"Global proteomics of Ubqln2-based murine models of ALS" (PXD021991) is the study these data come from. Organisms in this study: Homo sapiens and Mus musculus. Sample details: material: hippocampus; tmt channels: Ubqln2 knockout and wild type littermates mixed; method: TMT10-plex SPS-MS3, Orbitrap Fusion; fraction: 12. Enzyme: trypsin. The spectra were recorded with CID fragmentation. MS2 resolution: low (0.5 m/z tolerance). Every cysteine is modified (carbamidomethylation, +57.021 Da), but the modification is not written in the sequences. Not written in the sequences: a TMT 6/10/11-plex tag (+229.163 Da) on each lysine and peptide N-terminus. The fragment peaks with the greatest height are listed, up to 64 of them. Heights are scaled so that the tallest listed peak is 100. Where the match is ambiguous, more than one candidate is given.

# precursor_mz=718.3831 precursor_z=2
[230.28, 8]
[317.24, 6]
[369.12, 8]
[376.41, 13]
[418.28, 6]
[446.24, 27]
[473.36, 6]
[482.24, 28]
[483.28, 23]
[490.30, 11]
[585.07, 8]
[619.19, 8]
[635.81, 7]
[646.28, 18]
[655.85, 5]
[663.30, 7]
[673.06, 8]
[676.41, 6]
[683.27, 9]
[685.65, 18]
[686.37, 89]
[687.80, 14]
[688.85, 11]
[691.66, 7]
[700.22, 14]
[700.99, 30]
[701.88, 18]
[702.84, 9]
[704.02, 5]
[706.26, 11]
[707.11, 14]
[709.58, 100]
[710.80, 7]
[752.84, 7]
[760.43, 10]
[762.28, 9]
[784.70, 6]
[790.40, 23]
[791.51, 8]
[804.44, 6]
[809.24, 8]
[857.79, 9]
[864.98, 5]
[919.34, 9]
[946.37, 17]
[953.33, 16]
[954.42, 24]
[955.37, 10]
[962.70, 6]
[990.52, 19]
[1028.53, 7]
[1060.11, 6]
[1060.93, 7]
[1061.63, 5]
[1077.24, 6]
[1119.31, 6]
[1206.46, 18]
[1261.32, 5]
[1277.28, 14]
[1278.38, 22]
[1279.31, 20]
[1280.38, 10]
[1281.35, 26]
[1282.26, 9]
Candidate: SEAENWNK - almost certain
Modifications: only the fixed ones
Elemental formula: C57[13C]8H100N14[15N]2O20
Calculated monoisotopic mass: 1434.7509 Da
Precursor error: +0.5 ppm
Share of listed intensity explained: 29%
Bonds covered: 6 of 7
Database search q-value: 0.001
Source protein: Serine/threonine-protein kinase WNK3 (Wnk3, Q80XP9)
Protein's organism: Mus musculus
Assignments: 490.30 [y2], 676.41 [y3], 790.40 [y4], 919.34 [y5], 990.52 [y6], 317.24 [b1], 446.24 [b2], 646.28 [b4], 760.43 [b5], 946.37 [b6], 473.36 [y2-NH3], 418.28 [a2], 709.58 [parent-H2O++], 791.51 [y4 isotope]